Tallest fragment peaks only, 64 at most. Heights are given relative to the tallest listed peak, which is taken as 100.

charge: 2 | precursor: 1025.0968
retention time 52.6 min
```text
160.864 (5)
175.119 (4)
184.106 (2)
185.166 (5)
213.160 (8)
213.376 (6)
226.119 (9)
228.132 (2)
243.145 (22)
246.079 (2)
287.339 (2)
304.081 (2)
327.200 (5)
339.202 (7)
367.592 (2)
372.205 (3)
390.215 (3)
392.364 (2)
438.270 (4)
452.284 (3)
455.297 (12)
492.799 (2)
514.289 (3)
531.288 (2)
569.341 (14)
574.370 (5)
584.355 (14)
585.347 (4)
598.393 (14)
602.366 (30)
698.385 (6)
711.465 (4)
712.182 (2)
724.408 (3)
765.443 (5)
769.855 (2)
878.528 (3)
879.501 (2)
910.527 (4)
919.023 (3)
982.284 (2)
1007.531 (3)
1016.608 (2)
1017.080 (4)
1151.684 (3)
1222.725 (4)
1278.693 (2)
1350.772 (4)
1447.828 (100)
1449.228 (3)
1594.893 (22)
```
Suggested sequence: VLNKFPQAQILVEPSPIR
Assignment confidence: 99%
Modifications: none
Chemical formula: C95H157N25O25
Theoretical neutral mass: 2048.1782 Da
Precursor error: +0.4 ppm
Explained intensity: 76%
Backbone bonds with an ion: 11 of 17
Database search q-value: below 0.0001
Neutral mass: 2048.179 Da
Order taken from the database: V1-L2, Q9-I10, L11-V12, P14-I17
Ion assignments:
175.12 → y1
569.34 → y5
698.39 → y6
910.53 → y8
1151.68 → y10
1222.73 → y11
1350.77 → y12
1447.83 → y13
724.41 → y13++
1594.89 → y14
919.02 → y16++
213.16 → b2
327.20 → b3
455.30 → b4
602.37 → b5
438.27 → b4-NH3
584.36 → b5-H2O
585.35 → b5-NH3
185.17 → a2
574.37 → a5
226.12 → internal PQ
228.13 → internal LN
243.15 → internal NK
390.22 → internal NKF

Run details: The sample was sourced from Maribacter sp. MAR_2009_72. Sample conditions: strain: MAR_2009_72 (DSM 29384); material: cells; medium: HaHa_100V with 0.3 g/L casamino acids; treatment: galactose; dose: 2 g/L; time: harvest at OD600 0.25. Protein cleavage by trypsin. Precursors were fragmented using HCD; instrument: Q Exactive HF.